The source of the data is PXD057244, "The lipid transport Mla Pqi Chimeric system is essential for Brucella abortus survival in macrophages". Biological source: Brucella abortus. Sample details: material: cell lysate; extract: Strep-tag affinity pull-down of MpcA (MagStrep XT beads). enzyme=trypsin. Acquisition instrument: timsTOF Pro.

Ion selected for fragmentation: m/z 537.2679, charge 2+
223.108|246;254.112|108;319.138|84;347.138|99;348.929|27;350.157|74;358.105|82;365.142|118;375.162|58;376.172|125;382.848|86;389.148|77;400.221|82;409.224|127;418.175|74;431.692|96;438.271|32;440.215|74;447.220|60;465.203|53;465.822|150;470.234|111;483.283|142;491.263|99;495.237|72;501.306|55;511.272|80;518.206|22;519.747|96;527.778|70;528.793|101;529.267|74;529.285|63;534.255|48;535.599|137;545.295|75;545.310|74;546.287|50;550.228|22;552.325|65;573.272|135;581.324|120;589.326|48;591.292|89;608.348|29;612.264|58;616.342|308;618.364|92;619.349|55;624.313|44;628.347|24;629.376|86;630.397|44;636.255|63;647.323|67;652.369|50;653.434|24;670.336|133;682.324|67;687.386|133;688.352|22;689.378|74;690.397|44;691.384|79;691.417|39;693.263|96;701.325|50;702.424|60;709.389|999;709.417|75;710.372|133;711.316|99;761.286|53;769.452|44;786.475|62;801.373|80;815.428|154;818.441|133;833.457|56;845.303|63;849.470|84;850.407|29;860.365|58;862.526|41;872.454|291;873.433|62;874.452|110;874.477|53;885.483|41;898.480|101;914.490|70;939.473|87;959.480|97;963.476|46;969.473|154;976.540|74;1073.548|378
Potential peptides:
#1 NSYGAYTGLK	0.99
Modifications: none; Chemical formula: C48H72N12O16; Calculated monoisotopic mass: 1072.5189 Da; Backbone bonds with an ion: 5 of 9; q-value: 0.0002; Protein match: Lipoprotein (BruAb1_0813, Q57DV4); Residues: 84-93; Taxon: Brucella abortus; Residues the ladder does not order: Y6-K10
Peak assignments:
y(5)	581.324
y(6)	652.369
y(7)	709.389
y(8)	872.454
y(9)	959.480
b(3)	365.142
y(7)-H2O	691.384
b(3)-H2O	347.138